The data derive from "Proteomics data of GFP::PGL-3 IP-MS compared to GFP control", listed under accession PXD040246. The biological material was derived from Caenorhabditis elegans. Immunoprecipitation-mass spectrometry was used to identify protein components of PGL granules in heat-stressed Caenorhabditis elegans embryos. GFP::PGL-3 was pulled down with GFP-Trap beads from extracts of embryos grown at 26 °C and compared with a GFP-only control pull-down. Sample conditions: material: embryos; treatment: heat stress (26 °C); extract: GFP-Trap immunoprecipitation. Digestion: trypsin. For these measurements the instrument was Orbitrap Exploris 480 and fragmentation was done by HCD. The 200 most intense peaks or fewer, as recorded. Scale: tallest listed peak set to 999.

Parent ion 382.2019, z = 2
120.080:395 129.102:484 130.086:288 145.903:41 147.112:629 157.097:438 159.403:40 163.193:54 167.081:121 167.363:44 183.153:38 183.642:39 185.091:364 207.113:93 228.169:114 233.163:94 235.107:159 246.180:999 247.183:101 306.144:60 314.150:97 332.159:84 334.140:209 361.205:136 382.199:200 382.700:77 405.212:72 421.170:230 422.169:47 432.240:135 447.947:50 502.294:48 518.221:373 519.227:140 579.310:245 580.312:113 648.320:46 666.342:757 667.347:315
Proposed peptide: PSFADVK
Chance of being right: 0.99
Also possible: none
Chemical formula: C35H54N8O11
Error: -2.6 ppm
Matched intensity: 92%
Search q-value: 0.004
Source protein: Zinc metalloproteinase nas-34 (hch-1, Q21059)
Position in protein: 308-314
Species: Caenorhabditis elegans
Cleavage: one end was not made by the enzyme
What each peak is: immonium F = 120.080 | y1-H2O = 129.102 | y1-NH3 = 130.086 | y1 = 147.112 | a2 = 157.097 | b2-H2O = 167.081 | b2 = 185.091 | internal-SF-CO = 207.113 | y2-H2O = 228.169 | internal-SF = 235.107 | y2 = 246.180 | y2 M+1 = 247.183 | internal-SFA = 306.144 | b3-H2O = 314.150 | b3 = 332.159 | internal-FAD = 334.140 | y3 = 361.205 | precursor++ = 382.199 | precursor++ M+1 = 382.700 | internal-SFAD = 421.170 | y4 = 432.240 | b5 = 518.221 | b5 M+1 = 519.227 | y5 = 579.310 | y5 M+1 = 580.312 | y6 = 666.342 | y6 M+1 = 667.347